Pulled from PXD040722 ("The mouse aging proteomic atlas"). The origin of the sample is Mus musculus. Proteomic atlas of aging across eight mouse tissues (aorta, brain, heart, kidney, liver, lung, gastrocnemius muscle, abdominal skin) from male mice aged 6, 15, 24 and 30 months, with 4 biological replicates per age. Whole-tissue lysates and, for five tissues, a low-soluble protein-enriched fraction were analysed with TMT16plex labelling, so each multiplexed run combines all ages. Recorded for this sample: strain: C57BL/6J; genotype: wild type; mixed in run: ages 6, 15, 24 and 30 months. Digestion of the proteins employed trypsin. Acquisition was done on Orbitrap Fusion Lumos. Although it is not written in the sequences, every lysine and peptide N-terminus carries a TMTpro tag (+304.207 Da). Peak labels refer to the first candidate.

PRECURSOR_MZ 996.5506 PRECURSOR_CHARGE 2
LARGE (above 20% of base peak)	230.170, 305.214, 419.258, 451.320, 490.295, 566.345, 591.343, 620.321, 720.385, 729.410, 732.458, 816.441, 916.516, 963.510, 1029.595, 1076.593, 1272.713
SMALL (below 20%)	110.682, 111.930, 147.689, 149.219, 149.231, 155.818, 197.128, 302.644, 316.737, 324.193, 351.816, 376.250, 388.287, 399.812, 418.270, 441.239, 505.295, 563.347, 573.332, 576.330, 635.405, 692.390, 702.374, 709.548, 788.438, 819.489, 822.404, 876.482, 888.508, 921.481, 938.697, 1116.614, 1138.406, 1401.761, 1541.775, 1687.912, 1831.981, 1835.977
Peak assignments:
mz,ion
451.320,y1
566.345,y2
729.410,y3
876.482,y4
963.510,y5
1076.593,y6
1272.713,y8
1401.761,y9
419.258,b1
490.295,b2
591.343,b3
720.385,b4
916.516,b6
1029.595,b7
1116.614,b8
1541.775,b11
573.332,b3-18
702.374,b4-18
563.347,a3
692.390,a4
888.508,a6
197.128,internal-PV
305.214,intact tag
Rank 1: NATEPVISFYDK
Probability correct: 0.99
Alternatives: none
Formula: C79[13C]14H144N16[15N]4O27
Calculated mass: 1991.0861 Da
Precursor mass error: +0.3 ppm
Backbone bonds with an ion: 10 of 11
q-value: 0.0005
Precursor neutral mass: 1991.087 Da
Peptide ends: one end was not made by the enzyme
Order taken from the database: P5-V6